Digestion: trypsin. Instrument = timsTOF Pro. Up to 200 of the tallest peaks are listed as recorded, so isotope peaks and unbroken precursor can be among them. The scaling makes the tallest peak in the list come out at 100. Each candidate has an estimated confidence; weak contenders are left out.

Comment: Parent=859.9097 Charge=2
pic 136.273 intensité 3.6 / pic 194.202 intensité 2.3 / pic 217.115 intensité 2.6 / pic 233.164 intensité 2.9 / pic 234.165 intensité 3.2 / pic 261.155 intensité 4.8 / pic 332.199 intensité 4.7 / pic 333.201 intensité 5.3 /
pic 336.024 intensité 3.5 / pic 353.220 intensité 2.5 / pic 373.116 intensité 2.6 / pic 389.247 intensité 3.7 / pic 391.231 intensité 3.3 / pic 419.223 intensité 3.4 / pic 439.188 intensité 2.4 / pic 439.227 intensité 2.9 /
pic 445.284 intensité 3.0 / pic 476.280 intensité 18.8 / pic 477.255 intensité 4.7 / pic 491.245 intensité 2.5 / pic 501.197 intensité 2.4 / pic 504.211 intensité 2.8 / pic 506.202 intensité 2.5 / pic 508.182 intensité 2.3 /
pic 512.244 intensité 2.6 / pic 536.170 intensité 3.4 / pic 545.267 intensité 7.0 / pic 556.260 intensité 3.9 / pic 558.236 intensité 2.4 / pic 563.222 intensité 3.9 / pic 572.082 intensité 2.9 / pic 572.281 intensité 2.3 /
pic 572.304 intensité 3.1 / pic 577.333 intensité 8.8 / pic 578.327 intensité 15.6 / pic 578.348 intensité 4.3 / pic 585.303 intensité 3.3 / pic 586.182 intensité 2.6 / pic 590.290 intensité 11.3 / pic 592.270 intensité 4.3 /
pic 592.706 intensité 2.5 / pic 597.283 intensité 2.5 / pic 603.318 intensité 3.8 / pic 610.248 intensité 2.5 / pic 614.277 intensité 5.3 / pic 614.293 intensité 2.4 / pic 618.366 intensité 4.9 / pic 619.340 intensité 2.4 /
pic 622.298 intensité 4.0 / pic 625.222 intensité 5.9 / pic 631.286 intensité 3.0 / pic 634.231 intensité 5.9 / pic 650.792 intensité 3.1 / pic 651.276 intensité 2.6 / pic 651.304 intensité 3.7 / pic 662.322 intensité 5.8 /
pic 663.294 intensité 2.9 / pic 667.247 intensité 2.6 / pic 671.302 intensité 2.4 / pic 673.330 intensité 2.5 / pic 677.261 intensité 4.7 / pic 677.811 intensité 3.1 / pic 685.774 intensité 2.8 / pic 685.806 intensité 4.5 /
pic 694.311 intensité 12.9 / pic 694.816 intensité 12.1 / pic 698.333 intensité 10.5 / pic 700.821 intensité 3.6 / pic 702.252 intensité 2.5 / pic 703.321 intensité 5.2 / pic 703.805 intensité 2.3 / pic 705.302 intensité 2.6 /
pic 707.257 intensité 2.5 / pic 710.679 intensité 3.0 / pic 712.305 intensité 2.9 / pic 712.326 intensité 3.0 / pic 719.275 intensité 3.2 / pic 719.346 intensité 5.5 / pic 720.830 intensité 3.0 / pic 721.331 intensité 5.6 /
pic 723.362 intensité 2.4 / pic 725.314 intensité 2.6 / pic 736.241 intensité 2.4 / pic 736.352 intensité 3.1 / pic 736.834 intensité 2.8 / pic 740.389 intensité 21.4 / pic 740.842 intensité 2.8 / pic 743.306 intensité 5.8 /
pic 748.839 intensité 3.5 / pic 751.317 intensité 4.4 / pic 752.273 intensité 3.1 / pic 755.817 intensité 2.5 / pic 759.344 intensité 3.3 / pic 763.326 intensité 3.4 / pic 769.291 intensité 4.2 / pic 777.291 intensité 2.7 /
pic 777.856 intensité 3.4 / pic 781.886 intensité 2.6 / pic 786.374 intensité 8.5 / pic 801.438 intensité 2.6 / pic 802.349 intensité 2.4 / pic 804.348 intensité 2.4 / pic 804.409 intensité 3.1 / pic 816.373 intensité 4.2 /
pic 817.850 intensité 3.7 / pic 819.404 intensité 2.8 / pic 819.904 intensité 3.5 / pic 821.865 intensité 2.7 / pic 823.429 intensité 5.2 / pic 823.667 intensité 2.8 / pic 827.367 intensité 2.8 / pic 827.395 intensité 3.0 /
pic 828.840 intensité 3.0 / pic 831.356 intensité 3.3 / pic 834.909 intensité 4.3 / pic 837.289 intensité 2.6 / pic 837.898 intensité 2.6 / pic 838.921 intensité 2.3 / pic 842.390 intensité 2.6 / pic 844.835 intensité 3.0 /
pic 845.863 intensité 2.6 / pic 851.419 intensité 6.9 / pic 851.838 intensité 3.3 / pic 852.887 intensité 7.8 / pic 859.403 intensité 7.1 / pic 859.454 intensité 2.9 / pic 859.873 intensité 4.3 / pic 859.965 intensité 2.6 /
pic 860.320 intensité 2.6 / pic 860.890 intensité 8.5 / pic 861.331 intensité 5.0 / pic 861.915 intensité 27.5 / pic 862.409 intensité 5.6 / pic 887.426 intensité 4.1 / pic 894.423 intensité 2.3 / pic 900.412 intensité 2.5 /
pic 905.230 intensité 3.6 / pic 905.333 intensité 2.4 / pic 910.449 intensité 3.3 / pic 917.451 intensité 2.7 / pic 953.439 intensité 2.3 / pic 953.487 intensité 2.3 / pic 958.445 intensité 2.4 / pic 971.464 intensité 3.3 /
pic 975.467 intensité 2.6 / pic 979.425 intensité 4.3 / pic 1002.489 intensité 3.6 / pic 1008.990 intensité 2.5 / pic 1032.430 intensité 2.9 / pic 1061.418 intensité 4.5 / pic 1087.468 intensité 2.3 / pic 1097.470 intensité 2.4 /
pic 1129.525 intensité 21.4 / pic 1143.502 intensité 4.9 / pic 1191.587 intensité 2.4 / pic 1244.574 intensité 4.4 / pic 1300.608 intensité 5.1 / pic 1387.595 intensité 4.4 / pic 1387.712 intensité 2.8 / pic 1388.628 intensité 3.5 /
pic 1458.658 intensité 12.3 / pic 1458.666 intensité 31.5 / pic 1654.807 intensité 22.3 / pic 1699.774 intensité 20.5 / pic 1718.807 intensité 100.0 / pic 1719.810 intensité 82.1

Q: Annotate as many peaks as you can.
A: a2 = 233.164, b2 = 261.155, b3 = 332.199, y3 = 389.247, a4 = 391.231, b4 = 419.223, y4 = 476.280, y9-H2O++ = 556.260, b6-H2O = 572.281, y5 = 577.333, b6 = 590.290, y10++ = 622.298, y11++ = 650.792, y12-NH3++ = 685.806, y12++ = 694.311, y12++ iso1 = 694.816, y13-H2O++ = 720.830, y13-NH3++ = 721.331, y6-NH3 = 723.362, y6 = 740.389, y14-NH3++ = 777.856, y14++ = 786.374, y7-CH4SO = 823.429, y7 = 887.426, b9 = 979.425, y9 = 1129.525, y11 = 1300.608, y12 = 1387.595, y13 = 1458.666, precursor = 1718.807, precursor iso1 = 1719.810

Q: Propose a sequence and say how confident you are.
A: FLASGNQNM(+15.99)YTSTIR - 0.99

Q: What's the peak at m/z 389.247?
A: Assignment for m/z 389.247: y3, i.e. the last 3 residues (TIR), charge 1+.